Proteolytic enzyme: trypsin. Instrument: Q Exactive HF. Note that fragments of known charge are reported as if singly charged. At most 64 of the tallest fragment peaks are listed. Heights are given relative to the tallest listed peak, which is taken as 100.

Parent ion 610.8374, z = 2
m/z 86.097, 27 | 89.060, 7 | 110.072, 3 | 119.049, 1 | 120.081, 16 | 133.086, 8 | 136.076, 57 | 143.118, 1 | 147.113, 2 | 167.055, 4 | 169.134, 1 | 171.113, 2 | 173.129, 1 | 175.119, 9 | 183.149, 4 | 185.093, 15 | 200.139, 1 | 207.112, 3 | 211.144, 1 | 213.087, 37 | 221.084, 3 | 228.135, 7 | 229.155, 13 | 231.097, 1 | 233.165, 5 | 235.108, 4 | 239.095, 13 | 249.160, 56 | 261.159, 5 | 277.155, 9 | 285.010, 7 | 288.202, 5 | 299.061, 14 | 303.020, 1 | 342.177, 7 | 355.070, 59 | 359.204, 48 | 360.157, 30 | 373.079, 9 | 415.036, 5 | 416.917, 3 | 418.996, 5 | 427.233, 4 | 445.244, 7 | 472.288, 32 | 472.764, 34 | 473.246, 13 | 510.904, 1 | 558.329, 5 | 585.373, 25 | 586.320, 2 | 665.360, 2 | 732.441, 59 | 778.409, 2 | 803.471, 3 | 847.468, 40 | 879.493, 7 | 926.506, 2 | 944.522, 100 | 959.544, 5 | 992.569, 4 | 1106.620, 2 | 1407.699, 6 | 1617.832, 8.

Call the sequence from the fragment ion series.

The precursor m/z of 610.8374 at charge 2+ translates to a neutral mass of 1219.660 Da.

y ladder, read from the C-terminal end, beginning with water plus a proton (19.018):
y1 175.119: +156.101 = R
y3 359.204: +184.085 = maybe P + S; order not shown
y4 472.288: +113.084 = L/I
y5 585.373: +113.085 = L/I
y6 732.441: +147.068 = F
y7 847.468: +115.027 = D
y8 944.522: +97.054 = P
The last y ion falls 276.15 short of MH+, which corresponds to maybe L/I + Y; order not shown

From these steps alone: [276.15]PDFLL[184.085]R. L = Leu or Ile.

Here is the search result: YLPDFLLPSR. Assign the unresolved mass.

YL weighs 276.147, for the gap of 276.15.
PS weighs 184.085, for the gap of 184.085.
The peptide's calculated mass is 1219.660 Da.

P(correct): 99%
Fragment ions: 86.097: imm. L/I; 120.081: imm. F; 136.076: imm. Y; 175.119: y(1); 183.149: LP-CO internal; 185.093: PS internal; 211.144: LP internal; 213.087: PD internal; 233.165: FL-CO internal; 249.160: a(2); 261.159: FL internal; 277.155: b(2); 342.177: y(3)-NH3; 359.204: y(3); 360.157: PDF internal; 472.288: y(4); 472.764: y(8)^2+; 585.373: y(5); 586.320: PDFLL internal; 732.441: y(6); 847.468: y(7); 926.506: y(8)-H2O; 944.522: y(8)